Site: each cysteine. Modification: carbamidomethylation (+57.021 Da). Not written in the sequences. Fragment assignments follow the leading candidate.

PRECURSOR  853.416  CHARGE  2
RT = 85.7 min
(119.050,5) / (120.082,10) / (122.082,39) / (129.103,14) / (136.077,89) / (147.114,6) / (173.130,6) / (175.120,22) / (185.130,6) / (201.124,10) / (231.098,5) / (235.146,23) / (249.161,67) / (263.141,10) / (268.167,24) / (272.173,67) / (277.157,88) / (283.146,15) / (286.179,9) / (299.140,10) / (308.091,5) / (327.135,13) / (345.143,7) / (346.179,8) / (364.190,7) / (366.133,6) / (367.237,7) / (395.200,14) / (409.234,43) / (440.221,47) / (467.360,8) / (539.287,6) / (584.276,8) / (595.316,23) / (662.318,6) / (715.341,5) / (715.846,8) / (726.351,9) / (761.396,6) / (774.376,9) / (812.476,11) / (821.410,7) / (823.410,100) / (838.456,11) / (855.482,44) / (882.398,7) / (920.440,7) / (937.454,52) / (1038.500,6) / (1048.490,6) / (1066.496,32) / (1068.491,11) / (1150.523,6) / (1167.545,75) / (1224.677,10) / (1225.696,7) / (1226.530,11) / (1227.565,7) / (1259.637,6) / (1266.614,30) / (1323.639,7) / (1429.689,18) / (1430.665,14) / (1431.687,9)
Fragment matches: 175.120 y1, 272.173 y2, 409.234 y3, 595.316 y4, 726.351 y5, 823.410 y6, 937.454 y7, 1066.496 y8, 1167.545 y9, 584.276 y9²⁺, 1266.614 y10, 1429.689 y11, 715.341 y11²⁺, 277.157 b2, 440.221 b3, 539.287 b4, 1048.490 y8-H2O, 1150.523 y9-NH3, 249.161 a2, 173.130 int VT-CO, 201.124 int VT, 231.098 int TE, 235.146 int YV-CO, 263.141 int YV, 299.140 int YY-CO, 327.135 int YY, 345.143 int TEN, 346.179 int YVT-H2O, 364.190 int YVT, 136.077 immonium Y, 715.846 y11²⁺+i
Proposed peptide: LYYVTENPMWHPR (prob. 99%)
Modifications: none
Elemental formula: C80H112N20O20S
Theoretical neutral mass: 1704.8082 Da
Share of listed intensity explained: 71%
Measured neutral mass: 1704.817 Da
Residues the ladder does not order: L1-Y2

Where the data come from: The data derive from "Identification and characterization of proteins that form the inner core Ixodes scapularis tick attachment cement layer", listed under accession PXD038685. Species listed for the study: Ixodes scapularis and Oryctolagus cuniculus. Laser-captured cement from skin cryosections extracted in urea buffer, reduced (TCEP), alkylated (iodoacetamide), trypsin-digested in solution; nanoflow reversed-phase C18 LC-MS/MS on Easy NanoLC II with Q Exactive, searched against tick and rabbit proteins. The sample: extract: urea protein extract, trypsin digest. Proteolytic enzyme: trypsin. MS used: Q Exactive HF.